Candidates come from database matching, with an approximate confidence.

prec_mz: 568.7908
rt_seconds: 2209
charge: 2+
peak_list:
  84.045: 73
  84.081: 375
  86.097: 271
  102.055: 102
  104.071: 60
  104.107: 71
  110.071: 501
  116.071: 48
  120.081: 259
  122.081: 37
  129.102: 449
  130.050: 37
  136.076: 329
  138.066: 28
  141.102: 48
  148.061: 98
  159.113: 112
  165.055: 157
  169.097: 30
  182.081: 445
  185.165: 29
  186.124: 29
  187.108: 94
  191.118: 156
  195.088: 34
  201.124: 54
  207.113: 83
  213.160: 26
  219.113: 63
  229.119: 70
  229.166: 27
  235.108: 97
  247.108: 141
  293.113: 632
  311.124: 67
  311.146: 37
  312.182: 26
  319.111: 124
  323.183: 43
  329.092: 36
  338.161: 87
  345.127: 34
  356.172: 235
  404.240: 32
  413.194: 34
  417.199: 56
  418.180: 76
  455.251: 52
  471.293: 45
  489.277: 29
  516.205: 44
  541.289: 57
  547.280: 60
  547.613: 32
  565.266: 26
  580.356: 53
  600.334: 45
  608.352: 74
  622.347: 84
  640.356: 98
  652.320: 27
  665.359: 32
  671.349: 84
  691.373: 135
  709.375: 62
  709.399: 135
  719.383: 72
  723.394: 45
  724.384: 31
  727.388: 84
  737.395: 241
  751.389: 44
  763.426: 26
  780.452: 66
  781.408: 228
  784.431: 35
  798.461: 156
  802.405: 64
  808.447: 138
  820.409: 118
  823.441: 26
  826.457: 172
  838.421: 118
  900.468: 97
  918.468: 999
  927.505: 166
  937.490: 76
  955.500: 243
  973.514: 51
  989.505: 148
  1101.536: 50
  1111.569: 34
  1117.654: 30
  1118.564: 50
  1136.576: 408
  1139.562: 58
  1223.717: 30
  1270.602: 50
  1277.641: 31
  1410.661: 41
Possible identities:
1) FAHGKVSVEY, 0.99
Monoisotopic mass: 1135.5662 Da; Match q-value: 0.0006; From protein: Ribosomal RNA small subunit methyltransferase NEP1 (EMG1, Q92979); Position in protein: 203-212; Observed mass: 1135.567 Da; Residues whose order the peaks leave open: none
Fragment matches: 182.081: y(1) +Y; 311.124: y(2) +E; 724.384: y(6); 781.408: y(7) +G; 918.468: y(8) +H; 989.505: y(9) +A; 219.113: b(2) +FA; 356.172: b(3) +H; 413.194: b(4) +G; 541.289: b(5) +K; 640.356: b(6) +V; 727.388: b(7) +S; 826.457: b(8) +V; 955.500: b(9) +E; 293.113: y(2)-H2O; 338.161: b(3)-H2O; 622.347: b(6)-H2O; 709.375: b(7)-H2O; 808.447: b(8)-H2O; 937.490: b(9)-H2O; 191.118: a(2); 798.461: a(8); 927.505: a(9); 1136.576: parent; 159.113: VS-CO internal; 169.097: VS-H2O internal; 186.124: GK internal; 187.108: VS internal; 195.088: HG internal; 201.124: VE-CO internal; 229.119: VE internal; 323.183: HGK internal; 84.045: imm(E-H2O); 84.081: imm(K-NH3); 102.055: imm(E); 110.071: imm(H); 120.081: imm(F); 136.076: imm(Y)

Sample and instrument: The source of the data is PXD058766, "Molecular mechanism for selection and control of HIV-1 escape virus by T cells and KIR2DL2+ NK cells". Species listed for the study: Homo sapiens and Human immunodeficiency virus 1. Recorded for this sample: strain: CD4.221-C*12:02; material: B lymphoblastoid cells; treatment: HIV-1 NL4-3 PolV472A infection; genotype: virus Pol V472A mutant; time: 3 days post infection; extract: HLA class I peptides (W6/32 immunoprecipitation); fraction: odd fraction pool. The workflow contained no protease digestion step. MS instrument: Q Exactive HF.